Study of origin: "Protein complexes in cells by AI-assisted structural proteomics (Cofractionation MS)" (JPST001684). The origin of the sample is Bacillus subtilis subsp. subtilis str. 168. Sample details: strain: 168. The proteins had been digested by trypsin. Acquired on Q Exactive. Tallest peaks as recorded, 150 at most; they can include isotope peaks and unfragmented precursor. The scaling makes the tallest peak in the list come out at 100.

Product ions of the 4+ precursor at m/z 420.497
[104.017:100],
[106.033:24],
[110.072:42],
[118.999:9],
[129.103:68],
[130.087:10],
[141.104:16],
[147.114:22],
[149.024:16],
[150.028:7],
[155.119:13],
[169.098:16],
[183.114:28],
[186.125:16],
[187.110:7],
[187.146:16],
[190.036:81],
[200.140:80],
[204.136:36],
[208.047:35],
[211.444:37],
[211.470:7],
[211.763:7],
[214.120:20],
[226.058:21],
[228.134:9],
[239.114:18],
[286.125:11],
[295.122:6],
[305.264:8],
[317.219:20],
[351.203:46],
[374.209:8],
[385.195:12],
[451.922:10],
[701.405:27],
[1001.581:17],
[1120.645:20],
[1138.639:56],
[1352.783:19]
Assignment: VNITIHTAKPGMVIGK
How sure: high
Modified residues: none
Elemental formula: C75H131N21O20S
Theoretical neutral mass: 1677.9600 Da
Bonds covered: 8 of 15
Order not fixed by the main ion series: V1-N2, T4-I5, T7-K9, P10-V13
Peak identities:
110.07,immonium H
129.10,y1-H2O
130.09,y1-NH3
147.11,y1
186.13,a2
187.11,y2-NH3
204.14,y2
214.12,b2
286.13,int. PGM
317.22,y3
351.20,y7^2+
385.20,int. PGMV
701.41,y7
1001.58,y10
1120.65,y11-H2O
1138.64,y11
1352.78,y13